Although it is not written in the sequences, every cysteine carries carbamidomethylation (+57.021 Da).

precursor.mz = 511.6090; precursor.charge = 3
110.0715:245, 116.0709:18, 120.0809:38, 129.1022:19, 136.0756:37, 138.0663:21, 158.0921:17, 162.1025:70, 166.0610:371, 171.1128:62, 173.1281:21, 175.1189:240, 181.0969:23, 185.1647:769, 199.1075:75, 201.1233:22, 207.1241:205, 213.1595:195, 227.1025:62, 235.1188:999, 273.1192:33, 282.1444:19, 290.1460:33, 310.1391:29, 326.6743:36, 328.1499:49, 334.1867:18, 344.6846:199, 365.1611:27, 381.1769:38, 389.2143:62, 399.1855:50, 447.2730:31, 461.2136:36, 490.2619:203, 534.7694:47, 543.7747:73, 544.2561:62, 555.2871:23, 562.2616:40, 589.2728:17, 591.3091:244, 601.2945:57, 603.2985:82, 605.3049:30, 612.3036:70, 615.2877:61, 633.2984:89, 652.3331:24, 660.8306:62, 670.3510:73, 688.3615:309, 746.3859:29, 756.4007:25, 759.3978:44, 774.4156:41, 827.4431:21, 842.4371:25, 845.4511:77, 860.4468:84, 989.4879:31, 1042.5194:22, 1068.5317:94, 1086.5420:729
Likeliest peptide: LVPHPETAPTTVDR
ID confidence: 99%
Lower-ranked matches: none close
Mods: none | Formula: C67H109N19O22 | Precursor mass error: +3.7 ppm | Cleavages seen: 12 of 13 | Order taken from the database: L1-V2
What each peak is: immonium H at 110.0715; y1-NH3 at 158.0921; int. PT-CO at 171.1128; int. TV-CO at 173.1281; y1 at 175.1189; int. PT-H2O at 181.0969; a2 at 185.1647; int. PT at 199.1075; int. TV at 201.1233; int. PH-CO at 207.1241; b2 at 213.1595; int. PE at 227.1025; int. PH at 235.1188; y2-NH3 at 273.1192; y2 at 290.1460; int. PET-H2O at 310.1391; int. PET at 328.1499; int. VPH at 334.1867; y6²⁺ at 344.6846; y3 at 389.2143; int. PETA at 399.1855; b4 at 447.2730; int. PHPE at 461.2136; y4 at 490.2619; y10-H2O²⁺ at 534.7694; y10²⁺ at 543.7747; int. PHPET at 562.2616; y5 at 591.3091; y11-H2O²⁺ at 603.2985; y11²⁺ at 612.3036; int. PHPETA at 633.2984; y12²⁺ at 660.8306; y6-H2O at 670.3510; y6 at 688.3615; b7-H2O at 756.4007; y7 at 759.3978; b7 at 774.4156; b8-H2O at 827.4431; y8-H2O at 842.4371; b8 at 845.4511; y8 at 860.4468; y9 at 989.4879; y10-H2O at 1068.5317; y10 at 1086.5420

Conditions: Source species: Homo sapiens. Sample details: method: Q Exactive, LC-MS/MS. Dissociation method: HCD.